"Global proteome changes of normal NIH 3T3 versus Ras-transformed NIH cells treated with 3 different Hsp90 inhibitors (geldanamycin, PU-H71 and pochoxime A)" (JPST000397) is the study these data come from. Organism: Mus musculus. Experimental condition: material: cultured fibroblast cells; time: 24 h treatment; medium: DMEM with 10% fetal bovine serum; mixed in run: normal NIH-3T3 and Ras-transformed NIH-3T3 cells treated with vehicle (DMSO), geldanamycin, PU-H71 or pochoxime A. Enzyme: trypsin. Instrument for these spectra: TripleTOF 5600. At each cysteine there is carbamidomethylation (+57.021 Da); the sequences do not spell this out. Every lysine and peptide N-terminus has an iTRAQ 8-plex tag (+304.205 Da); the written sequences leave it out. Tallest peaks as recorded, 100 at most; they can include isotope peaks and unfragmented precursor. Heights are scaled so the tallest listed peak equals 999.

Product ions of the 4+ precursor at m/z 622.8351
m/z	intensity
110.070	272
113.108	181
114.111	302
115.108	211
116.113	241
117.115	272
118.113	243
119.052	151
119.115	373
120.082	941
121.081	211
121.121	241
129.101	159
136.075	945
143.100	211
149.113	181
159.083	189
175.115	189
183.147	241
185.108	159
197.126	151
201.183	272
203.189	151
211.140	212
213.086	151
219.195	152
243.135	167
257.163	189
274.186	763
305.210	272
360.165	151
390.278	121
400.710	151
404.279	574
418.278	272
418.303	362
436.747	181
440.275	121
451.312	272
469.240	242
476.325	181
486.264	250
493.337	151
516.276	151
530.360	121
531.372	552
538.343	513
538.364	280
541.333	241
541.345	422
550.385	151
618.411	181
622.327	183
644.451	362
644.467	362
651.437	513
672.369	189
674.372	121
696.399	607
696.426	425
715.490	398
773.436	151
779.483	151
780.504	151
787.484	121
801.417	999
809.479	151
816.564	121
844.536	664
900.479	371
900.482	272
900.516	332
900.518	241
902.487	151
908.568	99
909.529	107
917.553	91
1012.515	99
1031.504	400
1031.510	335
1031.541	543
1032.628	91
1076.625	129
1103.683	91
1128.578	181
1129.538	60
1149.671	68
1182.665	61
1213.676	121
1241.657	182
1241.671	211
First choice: VHMEVMPLFAGYLPLPDVR - 0.99
PTMs: only the fixed ones; Theoretical neutral mass: 2487.3325 Da; Matched intensity: 41%; From protein: Trafficking protein particle complex subunit 10 (Trappc10, Q3TLI0); Protein positions: 1144-1162; Residues whose order the peaks leave open: F9-Y12, P14-L15, P16-D17
Assigned peaks: y1 +R (175.115), y2 +V (274.186), y4 +PD (486.264), y6 +PL (696.399), y7 +L (809.479), b1 +V (404.279), b2 +H (541.345), b3 +M (672.369), b4 +E (801.417), b5 +V (900.482), b6 +M (1031.541), b6^2 (516.276), b7 +P (1128.578), b8 +L (1241.671), y2-NH3 (257.163), y4-NH3 (469.240), y16-NH3^2 (900.479), imm. H (110.070), imm. Y (136.075), cleaved tag (305.210), tag reporter (113.108), tag reporter (114.111), tag reporter (115.108), tag reporter (116.113), tag reporter (117.115), tag reporter (118.113), tag reporter (119.115), tag reporter (121.121)